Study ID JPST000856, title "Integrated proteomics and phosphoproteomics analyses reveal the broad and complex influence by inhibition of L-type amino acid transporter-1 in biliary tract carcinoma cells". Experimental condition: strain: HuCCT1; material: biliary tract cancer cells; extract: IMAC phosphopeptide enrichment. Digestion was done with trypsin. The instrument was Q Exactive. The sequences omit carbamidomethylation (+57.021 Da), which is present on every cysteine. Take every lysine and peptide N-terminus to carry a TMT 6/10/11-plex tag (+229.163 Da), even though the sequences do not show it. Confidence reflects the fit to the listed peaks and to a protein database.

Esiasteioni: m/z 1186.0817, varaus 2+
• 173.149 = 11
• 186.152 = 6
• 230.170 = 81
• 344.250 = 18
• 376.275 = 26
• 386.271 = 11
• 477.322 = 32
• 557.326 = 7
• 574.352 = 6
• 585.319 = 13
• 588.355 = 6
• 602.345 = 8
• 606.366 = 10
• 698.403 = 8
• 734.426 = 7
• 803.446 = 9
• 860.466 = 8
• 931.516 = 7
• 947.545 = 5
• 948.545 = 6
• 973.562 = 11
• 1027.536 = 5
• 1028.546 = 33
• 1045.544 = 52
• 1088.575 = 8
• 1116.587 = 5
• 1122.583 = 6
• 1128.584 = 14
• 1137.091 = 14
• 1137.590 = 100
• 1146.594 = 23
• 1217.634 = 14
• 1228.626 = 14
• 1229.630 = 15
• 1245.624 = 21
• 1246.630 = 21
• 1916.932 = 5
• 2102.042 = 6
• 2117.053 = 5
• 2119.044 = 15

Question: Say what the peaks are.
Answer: 230.170 -> cleaved tag, 376.275 -> y1+, 386.271 -> b1+, 477.322 -> y2+, 574.352 -> a3+, 585.319 -> b3-NH3+, 588.355 -> y3-H2O+, 602.345 -> b3+, 606.366 -> y3+, 698.403 -> b4-NH3+, 734.426 -> y4+, 803.446 -> y5-H3PO4+, 860.466 -> y6-H3PO4+, 1027.536 -> b7-H2O+, 1045.544 -> b7+, 1116.587 -> b8+, 1137.091 -> precursor-H3PO4++, 1217.634 -> a9+, 1228.626 -> y10-H3PO4+, 1229.630 -> y10-H3PO4+ iso1, 1245.624 -> b9+, 1246.630 -> b9+ iso1

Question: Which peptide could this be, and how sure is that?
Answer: RSELSQDAEPAGS(ph)QETK (confident)

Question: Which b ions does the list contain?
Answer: b1, b3, b7, b8 and b9.

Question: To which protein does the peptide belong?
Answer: U3 small nucleolar RNA-associated protein 14 homolog A (UTP14A, Q9BVJ6), residues 433 to 449.